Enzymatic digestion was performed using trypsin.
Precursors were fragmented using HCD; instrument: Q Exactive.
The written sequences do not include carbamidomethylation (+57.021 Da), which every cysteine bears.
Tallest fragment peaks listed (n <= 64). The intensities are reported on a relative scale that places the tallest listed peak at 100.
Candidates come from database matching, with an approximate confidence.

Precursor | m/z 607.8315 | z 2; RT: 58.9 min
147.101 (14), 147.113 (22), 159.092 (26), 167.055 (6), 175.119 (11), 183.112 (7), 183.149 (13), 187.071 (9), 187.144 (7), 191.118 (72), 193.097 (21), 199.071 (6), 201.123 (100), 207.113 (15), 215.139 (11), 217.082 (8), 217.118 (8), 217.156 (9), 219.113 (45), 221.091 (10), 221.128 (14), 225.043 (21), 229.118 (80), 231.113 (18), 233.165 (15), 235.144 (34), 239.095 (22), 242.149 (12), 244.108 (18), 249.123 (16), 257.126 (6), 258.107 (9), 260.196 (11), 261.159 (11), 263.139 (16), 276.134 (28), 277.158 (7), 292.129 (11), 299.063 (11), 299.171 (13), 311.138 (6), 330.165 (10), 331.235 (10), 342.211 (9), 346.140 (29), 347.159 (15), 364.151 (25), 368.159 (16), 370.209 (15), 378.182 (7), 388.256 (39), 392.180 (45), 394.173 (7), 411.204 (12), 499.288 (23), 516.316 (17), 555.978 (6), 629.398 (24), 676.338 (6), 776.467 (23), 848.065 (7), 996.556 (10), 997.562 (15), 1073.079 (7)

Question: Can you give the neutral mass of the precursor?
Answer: 1213.648 Da, the result of (m/z minus 1.00728) times 2.

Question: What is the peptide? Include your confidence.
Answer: FAGYFLQGALK, probability 0.99

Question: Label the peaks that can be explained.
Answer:
ion	m/z
y1	147.113
a2	191.118
b2	219.113
internal GAL	242.149
internal QGA	257.126
y2	260.196
b3	276.134
internal AGY	292.129
internal LQG	299.171
y3	331.235
internal GYF	368.159
internal LQGA	370.209
y4	388.256
y5-NH3	499.288
y5	516.316
y6	629.398
y7	776.467
y9	996.556

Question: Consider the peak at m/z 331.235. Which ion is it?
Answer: The identity of the m/z 331.235 peak is y3: the last 3 residues (ALK), charge 1+.

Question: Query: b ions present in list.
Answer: b2 and b3.